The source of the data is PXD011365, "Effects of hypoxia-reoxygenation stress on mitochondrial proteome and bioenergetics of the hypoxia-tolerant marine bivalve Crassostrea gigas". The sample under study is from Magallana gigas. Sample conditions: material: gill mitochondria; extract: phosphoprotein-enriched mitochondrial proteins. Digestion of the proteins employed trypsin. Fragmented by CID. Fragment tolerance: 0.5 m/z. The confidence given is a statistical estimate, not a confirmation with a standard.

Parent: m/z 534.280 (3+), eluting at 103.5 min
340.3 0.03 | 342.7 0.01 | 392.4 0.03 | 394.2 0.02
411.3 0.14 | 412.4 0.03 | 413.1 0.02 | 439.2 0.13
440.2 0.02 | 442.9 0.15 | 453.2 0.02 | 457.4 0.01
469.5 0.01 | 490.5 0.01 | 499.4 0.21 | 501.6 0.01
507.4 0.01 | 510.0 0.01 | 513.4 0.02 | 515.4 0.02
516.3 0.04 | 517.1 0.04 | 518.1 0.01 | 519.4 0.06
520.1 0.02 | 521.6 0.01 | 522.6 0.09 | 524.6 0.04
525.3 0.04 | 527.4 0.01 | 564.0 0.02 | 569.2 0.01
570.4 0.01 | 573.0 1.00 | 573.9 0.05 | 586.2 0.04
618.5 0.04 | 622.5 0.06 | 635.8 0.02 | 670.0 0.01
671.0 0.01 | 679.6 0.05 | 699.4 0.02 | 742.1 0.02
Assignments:
392.4 y6(2+)
439.2 b4-H2O
442.9 y7(2+)
499.4 y8(2+)
573.0 y9(2+)
622.5 y10(2+)
679.6 y11(2+)
699.4 b6-H2O
Candidate peptides:
1. ENNVFLTVC[Carbamidomethyl]HVLR	99%
Formula: C70H113N21O20S | Monoisotopic mass: 1599.8191 Da | Bond coverage: 6 of 12 | Order not shown by the fragments: E1-N2, V8-R13